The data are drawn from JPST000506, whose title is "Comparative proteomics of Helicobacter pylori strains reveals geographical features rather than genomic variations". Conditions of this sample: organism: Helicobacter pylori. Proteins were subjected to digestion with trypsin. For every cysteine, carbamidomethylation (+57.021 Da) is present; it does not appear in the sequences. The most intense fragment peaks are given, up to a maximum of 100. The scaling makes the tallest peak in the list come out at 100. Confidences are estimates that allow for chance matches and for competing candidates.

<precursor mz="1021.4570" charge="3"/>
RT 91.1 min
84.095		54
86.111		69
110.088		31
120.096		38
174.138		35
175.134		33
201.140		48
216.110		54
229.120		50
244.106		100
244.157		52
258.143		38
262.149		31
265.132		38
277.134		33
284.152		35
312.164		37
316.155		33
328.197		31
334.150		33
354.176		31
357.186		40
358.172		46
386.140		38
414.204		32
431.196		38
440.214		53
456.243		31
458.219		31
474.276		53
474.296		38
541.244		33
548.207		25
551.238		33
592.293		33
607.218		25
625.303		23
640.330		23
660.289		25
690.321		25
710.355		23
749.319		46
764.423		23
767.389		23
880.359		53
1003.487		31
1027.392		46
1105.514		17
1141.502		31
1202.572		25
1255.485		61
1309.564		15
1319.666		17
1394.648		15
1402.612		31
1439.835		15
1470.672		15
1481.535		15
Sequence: NELTLGEFVVEISDNFNNFMCDEVAR (prob. 0.90)
Monoisotopic mass: 3061.3797 Da | Error: -10.0 ppm | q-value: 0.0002 | Precursor neutral mass: 3061.349 Da | Order not fixed by the main ion series: N1-L3, L5-V9, V10-N15, C21-D22, E23-R26
Peak assignments: y10 (1255.485); b4-H2O (440.214); y4 (474.276); y7 (880.359); y4-NH3²⁺ (229.120); y6 (749.319); y8 (1027.392); b3 (357.186); y3-NH3 (328.197); b9 (1003.487); y4-H2O (456.243); b4 (458.219); y9 (1141.502); y11 (1402.612)